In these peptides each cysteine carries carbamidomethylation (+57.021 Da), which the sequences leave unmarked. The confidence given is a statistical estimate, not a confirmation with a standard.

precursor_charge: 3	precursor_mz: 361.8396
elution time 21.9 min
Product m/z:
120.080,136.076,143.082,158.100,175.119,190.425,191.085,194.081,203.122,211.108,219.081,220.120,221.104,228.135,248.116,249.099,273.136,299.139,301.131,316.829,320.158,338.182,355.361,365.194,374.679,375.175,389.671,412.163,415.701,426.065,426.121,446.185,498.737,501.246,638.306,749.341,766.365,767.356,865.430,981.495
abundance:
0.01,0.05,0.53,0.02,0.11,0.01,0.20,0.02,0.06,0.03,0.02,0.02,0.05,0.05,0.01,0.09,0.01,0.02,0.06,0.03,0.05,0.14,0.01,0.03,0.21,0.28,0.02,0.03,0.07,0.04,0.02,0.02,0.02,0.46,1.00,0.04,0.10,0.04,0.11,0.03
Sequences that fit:
* SMVQHYYR	confident, 99%
PTMs: none
Formula: C48H70N14O13S
Theoretical neutral mass: 1082.4967 Da
Backbone bonds with an ion: 7 of 7
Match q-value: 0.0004
Measured neutral mass: 1082.497 Da
Peak identities: 136.076 (imm. Y); 175.119 (y1); 191.085 (a2); 219.081 (b2); 228.135 (int(VQ)); 273.136 (int(HY-CO)); 301.131 (int(HY)); 338.182 (y2); 365.194 (int(VQH)); 375.175 (y5-NH3^2+); 498.737 (y7^2+); 501.246 (y3); 638.306 (y4); 749.341 (y5-NH3); 766.365 (y5); 865.430 (y6)

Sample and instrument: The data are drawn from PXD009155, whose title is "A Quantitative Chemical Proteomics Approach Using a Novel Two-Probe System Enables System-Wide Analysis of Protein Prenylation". Species listed for the study: Homo sapiens and Mus musculus. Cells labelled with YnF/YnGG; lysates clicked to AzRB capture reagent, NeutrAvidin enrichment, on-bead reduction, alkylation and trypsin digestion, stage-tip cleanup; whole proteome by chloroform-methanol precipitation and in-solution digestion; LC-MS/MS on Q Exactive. Digestion enzyme: trypsin. These spectra were measured on Q Exactive.